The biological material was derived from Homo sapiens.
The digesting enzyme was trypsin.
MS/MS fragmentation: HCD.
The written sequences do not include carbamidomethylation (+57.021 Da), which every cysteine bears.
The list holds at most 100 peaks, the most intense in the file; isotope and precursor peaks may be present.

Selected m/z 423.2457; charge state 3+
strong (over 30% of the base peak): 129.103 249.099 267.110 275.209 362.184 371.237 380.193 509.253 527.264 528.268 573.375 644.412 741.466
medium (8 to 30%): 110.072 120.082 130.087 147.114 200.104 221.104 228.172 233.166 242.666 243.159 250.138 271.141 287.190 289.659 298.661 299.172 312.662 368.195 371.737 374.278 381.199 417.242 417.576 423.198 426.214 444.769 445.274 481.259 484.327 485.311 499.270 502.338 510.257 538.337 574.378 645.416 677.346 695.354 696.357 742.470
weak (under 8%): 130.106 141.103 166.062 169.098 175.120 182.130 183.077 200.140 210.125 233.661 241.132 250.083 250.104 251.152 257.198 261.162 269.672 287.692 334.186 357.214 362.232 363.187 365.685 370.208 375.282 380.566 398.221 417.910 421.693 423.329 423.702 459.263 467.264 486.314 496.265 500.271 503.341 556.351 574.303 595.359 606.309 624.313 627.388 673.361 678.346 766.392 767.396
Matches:
1. EHLFPAAQVKK, probability 99%
Calculated monoisotopic mass: 1266.7085 Da | Precursor error: +5.4 ppm | Matched intensity: 86% | Precursor neutral mass: 1266.715 Da
Assigned peaks:
110.072 immonium H
120.082 immonium F
129.103 y1-H2O
130.087 y1-NH3
130.106 y1-H2O 13C
141.103 int. PA-CO
147.114 y1
169.098 int. PA
200.104 int. AQ
228.172 int. VK
233.166 int. LF-CO
243.159 y4-NH3^2
249.099 b2-H2O
250.104 b2-H2O 13C
251.152 int. HL
257.198 y2-H2O
261.162 int. LF
267.110 b2
271.141 int. AAQ
275.209 y2
287.190 y5^2
287.692 y5^2 13C
299.172 int. AQV
312.662 b5^2
362.184 b3-H2O
363.187 b3-H2O 13C
368.195 int. PAAQ
370.208 int. AAQV
371.237 y7^2
371.737 y7^2 13C
374.278 y3
375.282 y3 13C
380.193 b3
381.199 b3 13C
398.221 int. HLF
417.242 parent-H2O^3
417.576 parent-H2O^3 13C
417.910 parent-H2O^3 13C2
444.769 y8^2
445.274 y8^2 13C
467.264 int. PAAQV
484.327 y4-H2O
485.311 y4-NH3
486.314 y4-NH3 13C
499.270 a4
500.271 a4 13C
502.338 y4
503.341 y4 13C
509.253 b4-H2O
510.257 b4-H2O 13C
527.264 b4
528.268 b4 13C
556.351 y5-NH3
573.375 y5
574.378 y5 13C
595.359 int. PAAQVK
606.309 b5-H2O
624.313 b5
627.388 y6-NH3
644.412 y6
645.416 y6 13C
677.346 b6-H2O
678.346 b6-H2O 13C
695.354 b6
696.357 b6 13C
741.466 y7
742.470 y7 13C
766.392 b7
767.396 b7 13C